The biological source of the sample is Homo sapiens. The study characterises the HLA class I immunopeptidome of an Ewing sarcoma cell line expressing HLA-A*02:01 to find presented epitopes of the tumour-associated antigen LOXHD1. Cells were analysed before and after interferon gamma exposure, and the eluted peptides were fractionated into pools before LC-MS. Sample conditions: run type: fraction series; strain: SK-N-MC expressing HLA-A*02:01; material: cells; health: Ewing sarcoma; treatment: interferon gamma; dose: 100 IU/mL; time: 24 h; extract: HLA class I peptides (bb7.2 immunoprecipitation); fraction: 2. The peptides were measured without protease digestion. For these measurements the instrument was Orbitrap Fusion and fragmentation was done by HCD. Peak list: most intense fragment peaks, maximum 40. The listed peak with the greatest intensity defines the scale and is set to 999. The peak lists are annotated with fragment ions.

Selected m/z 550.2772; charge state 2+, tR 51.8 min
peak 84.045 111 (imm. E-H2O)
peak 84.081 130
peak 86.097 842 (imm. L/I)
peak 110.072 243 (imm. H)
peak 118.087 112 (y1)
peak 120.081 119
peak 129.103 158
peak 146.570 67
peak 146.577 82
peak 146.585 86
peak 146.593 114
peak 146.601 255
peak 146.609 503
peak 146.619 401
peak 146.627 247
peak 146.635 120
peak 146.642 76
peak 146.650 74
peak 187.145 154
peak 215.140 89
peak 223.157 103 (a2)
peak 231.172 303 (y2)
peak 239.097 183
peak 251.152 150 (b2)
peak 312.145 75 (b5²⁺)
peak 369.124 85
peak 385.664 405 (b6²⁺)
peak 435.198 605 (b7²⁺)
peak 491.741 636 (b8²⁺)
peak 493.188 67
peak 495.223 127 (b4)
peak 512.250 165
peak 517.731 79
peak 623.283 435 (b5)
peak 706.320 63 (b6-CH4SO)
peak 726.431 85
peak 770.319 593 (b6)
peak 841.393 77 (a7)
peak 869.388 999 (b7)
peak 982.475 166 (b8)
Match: HLEDQM[Oxidation]VLV
Probability correct: 99%
Modified residues: oxidation on M6 | Formula: C47H78N12O16S | Monoisotopic mass: 1098.5379 Da | Precursor error: +1.7 ppm | Explained intensity: 64% | Bond coverage: 6 of 8 | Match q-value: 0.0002 | From protein: Copper chaperone for superoxide dismutase (CCS, O14618) | Species: Homo sapiens | Measured neutral mass: 1098.540 Da